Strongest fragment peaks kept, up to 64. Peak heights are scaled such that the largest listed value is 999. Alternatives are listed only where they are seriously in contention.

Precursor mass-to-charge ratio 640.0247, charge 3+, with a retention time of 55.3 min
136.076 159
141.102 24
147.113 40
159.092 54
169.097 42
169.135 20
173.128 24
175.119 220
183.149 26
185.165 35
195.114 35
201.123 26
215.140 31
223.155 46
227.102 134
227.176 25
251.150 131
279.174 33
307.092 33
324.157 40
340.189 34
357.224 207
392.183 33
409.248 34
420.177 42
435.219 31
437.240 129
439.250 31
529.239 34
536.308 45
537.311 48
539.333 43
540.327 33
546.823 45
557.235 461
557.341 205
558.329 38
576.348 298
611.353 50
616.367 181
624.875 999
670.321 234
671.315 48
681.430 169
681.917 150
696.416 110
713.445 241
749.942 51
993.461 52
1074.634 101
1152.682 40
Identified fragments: y11^2 (624.875); b4 (557.235); y10^2 (576.348); y6 (713.445); b5 (670.321); y1 (175.119); y6^2 (357.224); y11-NH3^2 (616.367); Y immonium (136.076); int. PE (227.102); int. LH (251.150); int. LPPE (437.240); y6-NH3 (696.416); b8 (993.461); y13^2 (749.942); int. LH-CO (223.155); int. PPEIV (536.308); int. PATLR (539.333); b3 (420.177); int. PA (169.097); int. PPE (324.157); int. PP (195.114); int. PEI (340.189); a4 (529.239); b2 (307.092); a3 (392.183); int. TL (215.140); int. PA-CO (141.102)
Possible identities:
#1 [Formyl]-DYLHLPPEIVPATLRR, probability 85%
#2 something unlisted, probability 15%
Mods: formylation on the N-terminus | Calculated monoisotopic mass: 1917.0472 Da | Precursor mass error: +2.6 ppm | Share of listed intensity explained: 76% | Order taken from the database: D1-Y2, P7-E8, I9-V10, P11-R15

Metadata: The material is from Homo sapiens. Sample conditions: strain: HEK293T; material: cells; treatment: paclitaxel (mitotic arrest); time: mitosis; medium: DMEM with 10% fetal bovine serum; extract: anti-FLAG immunoprecipitation, in-gel digest. The protease here was trypsin. Acquisition details: instrument Q Exactive HF, fragmentation HCD.